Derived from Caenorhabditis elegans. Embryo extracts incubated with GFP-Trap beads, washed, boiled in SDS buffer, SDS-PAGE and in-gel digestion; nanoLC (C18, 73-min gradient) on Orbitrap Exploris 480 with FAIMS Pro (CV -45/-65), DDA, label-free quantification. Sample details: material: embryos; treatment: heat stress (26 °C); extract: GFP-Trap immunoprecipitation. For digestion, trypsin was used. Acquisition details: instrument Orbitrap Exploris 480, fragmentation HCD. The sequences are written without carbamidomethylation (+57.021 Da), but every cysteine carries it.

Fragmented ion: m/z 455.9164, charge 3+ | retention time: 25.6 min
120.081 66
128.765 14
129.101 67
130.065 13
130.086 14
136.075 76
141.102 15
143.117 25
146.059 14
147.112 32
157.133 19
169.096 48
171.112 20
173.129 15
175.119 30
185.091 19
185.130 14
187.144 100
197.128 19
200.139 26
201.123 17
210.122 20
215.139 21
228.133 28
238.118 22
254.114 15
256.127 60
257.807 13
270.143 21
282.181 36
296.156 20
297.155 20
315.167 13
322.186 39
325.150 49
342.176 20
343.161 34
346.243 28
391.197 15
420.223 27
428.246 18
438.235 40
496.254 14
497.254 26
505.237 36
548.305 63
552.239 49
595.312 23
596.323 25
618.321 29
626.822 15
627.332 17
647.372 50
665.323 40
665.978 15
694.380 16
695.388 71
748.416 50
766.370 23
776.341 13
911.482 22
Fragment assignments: 147.112: y(1) | 346.243: y(3) | 548.305: y(5) | 647.372: y(6) | 748.416: y(7) | 911.482: y(8) | 626.822: y(12)++ | 171.112: b(2) | 228.133: b(3) | 618.321: b(6) | 129.101: y(1)-H2O | 130.086: y(1)-NH3 | 210.122: b(3)-H2O | 438.235: b(5)-NH3 | 143.117: a(2) | 200.139: a(3) | 315.167: internal DAK | 342.176: internal GGLN | 391.197: internal LNY | 136.075: immonium Y
Best hit: LGGLNYTVSDAKK [0.99]
Modifications: none
Calculated monoisotopic mass: 1364.7300 Da
Bonds covered: 9 of 12
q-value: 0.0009
Order not shown by the fragments: L4-N5, S9-D10, A11-K12